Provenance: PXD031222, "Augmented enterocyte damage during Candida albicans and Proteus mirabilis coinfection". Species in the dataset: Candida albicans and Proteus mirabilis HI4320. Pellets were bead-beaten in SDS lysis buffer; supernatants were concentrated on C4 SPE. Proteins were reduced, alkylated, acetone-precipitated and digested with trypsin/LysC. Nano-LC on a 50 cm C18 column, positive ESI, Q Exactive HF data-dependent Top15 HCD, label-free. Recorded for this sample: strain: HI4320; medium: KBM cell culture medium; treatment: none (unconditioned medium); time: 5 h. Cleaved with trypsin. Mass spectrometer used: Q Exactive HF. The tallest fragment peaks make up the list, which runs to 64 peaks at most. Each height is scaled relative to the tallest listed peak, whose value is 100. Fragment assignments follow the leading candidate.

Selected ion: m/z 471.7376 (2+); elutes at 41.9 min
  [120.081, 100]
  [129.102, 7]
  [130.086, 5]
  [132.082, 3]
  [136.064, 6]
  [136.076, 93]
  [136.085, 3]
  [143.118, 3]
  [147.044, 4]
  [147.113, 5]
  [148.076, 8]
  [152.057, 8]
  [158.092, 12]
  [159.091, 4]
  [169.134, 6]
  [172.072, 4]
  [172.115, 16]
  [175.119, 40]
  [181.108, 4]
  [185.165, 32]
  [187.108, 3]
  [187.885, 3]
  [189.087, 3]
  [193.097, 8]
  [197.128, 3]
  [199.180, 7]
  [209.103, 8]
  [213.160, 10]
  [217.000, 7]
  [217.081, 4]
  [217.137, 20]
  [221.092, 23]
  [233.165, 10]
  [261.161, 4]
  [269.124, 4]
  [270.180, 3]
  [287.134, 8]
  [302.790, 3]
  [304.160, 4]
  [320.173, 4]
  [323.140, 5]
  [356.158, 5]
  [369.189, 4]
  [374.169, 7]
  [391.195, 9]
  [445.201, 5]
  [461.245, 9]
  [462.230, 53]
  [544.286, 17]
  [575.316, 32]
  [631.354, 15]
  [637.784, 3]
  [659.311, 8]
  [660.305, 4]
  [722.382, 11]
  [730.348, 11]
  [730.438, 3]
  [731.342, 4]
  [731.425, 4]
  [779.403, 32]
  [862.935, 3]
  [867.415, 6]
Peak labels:
m/z 120.08: Imm-F
m/z 136.08: Imm-Y
m/z 462.23: y4
m/z 175.12: y1
m/z 575.32: y5
m/z 779.40: y7
m/z 221.09: b2
m/z 158.09: y1-NH3
m/z 722.38: y6
m/z 233.17: int(FI-CO)
m/z 391.20: y3
m/z 193.10: a2
m/z 287.13: y2-NH3
m/z 374.17: y3-NH3
m/z 445.20: y4-NH3
m/z 217.08: int(SE)
m/z 261.16: int(FI)
m/z 304.16: y2
m/z 189.09: int(SE-CO)
Match: YGFIASER
How sure: 99%
Chemical formula: C43H63N11O13
Theoretical neutral mass: 941.4607 Da
Precursor mass error: -0.0 ppm
Bond coverage: 7 of 7
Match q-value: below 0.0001
Organism: Proteus mirabilis